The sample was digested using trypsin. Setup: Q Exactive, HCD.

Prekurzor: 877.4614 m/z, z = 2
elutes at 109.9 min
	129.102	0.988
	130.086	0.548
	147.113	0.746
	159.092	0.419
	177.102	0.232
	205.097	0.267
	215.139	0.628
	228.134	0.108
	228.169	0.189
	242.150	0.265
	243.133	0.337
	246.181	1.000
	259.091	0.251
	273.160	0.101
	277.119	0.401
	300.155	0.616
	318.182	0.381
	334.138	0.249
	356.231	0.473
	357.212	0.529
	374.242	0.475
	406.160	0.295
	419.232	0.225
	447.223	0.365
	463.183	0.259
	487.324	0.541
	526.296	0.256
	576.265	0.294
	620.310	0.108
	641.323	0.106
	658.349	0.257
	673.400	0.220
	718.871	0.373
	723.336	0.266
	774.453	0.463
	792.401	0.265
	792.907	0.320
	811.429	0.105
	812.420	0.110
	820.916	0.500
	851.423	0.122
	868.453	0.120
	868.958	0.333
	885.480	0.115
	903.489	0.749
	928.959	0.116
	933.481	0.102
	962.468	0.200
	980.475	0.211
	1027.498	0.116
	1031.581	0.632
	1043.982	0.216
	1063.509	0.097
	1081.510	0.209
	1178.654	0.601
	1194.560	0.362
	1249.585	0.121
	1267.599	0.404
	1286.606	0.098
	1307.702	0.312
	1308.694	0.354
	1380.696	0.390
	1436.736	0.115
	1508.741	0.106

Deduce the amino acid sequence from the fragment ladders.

The precursor at m/z 877.4614 with charge 2+ has a neutral mass of 1752.908 Da.

For the y series, read from the C-terminus and start from water plus a proton (19.018):
y1 147.113: +128.095 = K
y2 246.181: +99.068 = V
y3 374.242: +128.061 = Q
y4 487.324: +113.082 = L/I
y5 673.400: +186.076 = W
y6 774.453: +101.053 = T
y7 903.489: +129.036 = E
y8 1031.581: +128.092 = K
y9 1178.654: +147.073 = F
y10 1307.702: +129.048 = E
y11 1436.736: +129.034 = E
Difference between MH+ and the last y ion: 317.18 = an unread stretch

For the b series, read from the N-terminus and start from a proton (1.007):
b ion 318.182: +317.175 = an unread stretch
b ion 447.223: +129.041 = E
b ion 576.265: +129.042 = E
b ion 723.336: +147.071 = F
b ion 851.423: +128.087 = K
b ion 980.475: +129.052 = E
b ion 1081.510: +101.035 = T
b ion 1267.599: +186.089 = W
b ion 1380.696: +113.097 = L/I
b ion 1508.741: +128.045 = Q
End of the b ladder to MH+ - H2O: 227.16 = a gap that could be K + V

So far the sequence reads {317.175}EEFKETWLQVK, with masses in place of the unread parts. Leu and Ile weigh the same, so both are written L.

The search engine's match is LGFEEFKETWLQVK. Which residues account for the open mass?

317.175 Da is LGF, whose residues add up to 317.174.
Whole peptide: calculated 1752.909 Da, measured 1752.908.

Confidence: 0.99
Fragment matches: 246.181 (y2); 129.102 (y1-H2O); 903.489 (y7); 147.113 (y1); 1031.581 (y8); 1178.654 (y9); 130.086 (y1-NH3); 487.324 (y4); 357.212 (y3-NH3); 820.916 (y13++); 374.242 (y3); 356.231 (y3-H2O); 774.453 (y6); 159.092 (imm. W); 1267.599 (b10); 277.119 (FE internal); 1380.696 (b11); 318.182 (b3); 718.871 (y11++); 447.223 (b4); 1308.694 (y10 isotope); 868.958 (precursor-NH3++); 792.907 (y12++ isotope); 1307.702 (y10); 406.160 (FEE internal); 576.265 (b5); 205.097 (GF internal); 723.336 (b6); 242.150 (LQ internal); 792.401 (y12++); 463.183 (GFEE internal); 259.091 (EE internal); 334.138 (GFE internal); 177.102 (GF-CO internal); 673.400 (y5); 980.475 (b8); 1081.510 (b9); 962.468 (b8-H2O); 228.169 (y2-H2O); 851.423 (b7); 1249.585 (b10-H2O); 868.453 (precursor-H2O++); 885.480 (y7-H2O); 1436.736 (y11); 812.420 (y13-NH3++); 228.134 (QV internal); 1508.741 (b12); 1063.509 (b9-H2O)